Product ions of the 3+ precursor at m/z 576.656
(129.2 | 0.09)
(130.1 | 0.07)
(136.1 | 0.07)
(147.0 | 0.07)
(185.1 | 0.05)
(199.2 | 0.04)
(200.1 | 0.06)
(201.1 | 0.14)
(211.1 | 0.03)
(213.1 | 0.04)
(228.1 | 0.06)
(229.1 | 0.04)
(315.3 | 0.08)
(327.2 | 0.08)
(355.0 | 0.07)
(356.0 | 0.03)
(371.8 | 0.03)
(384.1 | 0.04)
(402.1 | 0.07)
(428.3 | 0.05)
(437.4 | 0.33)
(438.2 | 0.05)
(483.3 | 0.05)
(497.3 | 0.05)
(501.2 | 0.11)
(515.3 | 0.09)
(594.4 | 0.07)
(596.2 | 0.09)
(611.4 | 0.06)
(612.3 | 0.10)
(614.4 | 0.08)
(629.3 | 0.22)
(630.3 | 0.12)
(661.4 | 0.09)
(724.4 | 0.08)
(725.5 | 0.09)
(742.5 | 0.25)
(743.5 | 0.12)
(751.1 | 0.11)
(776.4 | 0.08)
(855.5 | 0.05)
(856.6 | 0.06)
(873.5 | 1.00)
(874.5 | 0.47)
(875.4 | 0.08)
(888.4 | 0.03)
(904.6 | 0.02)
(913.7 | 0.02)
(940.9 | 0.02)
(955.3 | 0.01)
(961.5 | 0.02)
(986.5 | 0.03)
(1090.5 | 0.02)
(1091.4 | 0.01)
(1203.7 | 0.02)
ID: VQSSLNLIPDNSSLLK, probability 0.99
Molecular formula: C75H130N20O26; Calculated monoisotopic mass: 1726.9465 Da; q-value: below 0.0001; Source protein: NFATC2-interacting protein (Nfatc2ip, O09130); Taxon: Mus musculus; Observed mass: 1726.946 Da; Order taken from the database: V1-Q2, N11-L15
Peak identities: 129.2 -> y1-H2O | 147.0 -> y1 | 200.1 -> a2 | 211.1 -> b2-NH3 | 228.1 -> b2 | 384.1 -> b4-H2O | 402.1 -> b4 | 437.4 -> y8^2+ | 497.3 -> b5-H2O | 515.3 -> b5 | 611.4 -> b6-H2O | 612.3 -> b6-NH3 | 629.3 -> b6 | 630.3 -> b6 isotope | 661.4 -> y6 | 724.4 -> b7-H2O | 725.5 -> b7-NH3 | 742.5 -> b7 | 743.5 -> b7 isotope | 751.1 -> y14^2+ | 776.4 -> y7 | 855.5 -> b8 | 873.5 -> y8 | 874.5 -> y8 isotope | 986.5 -> y9

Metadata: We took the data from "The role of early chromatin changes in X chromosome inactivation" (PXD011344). The material is from Mus musculus. The study examines the order of chromatin and transcription changes during X chromosome loss of activity, induced by doxycycline-driven Xist expression in female mouse embryonic stem cells. To find HDAC3 interaction partners, anti-FLAG immunoprecipitations from endogenously 3xFLAG-tagged HDAC3 cells were compared with untagged parental cells by label-free mass spectrometry, in five replicates each. Conditions of this sample: strain: TX1072 female embryonic stem cell line or derived clone; material: embryonic stem cell nuclear extract; extract: anti-FLAG immunoprecipitation, on-bead digest. The enzyme used for digestion was trypsin. Spectra were acquired by HCD fragmentation; the instrument was Orbitrap Fusion. Low-resolution MS/MS; allow 0.5 m/z on fragment masses.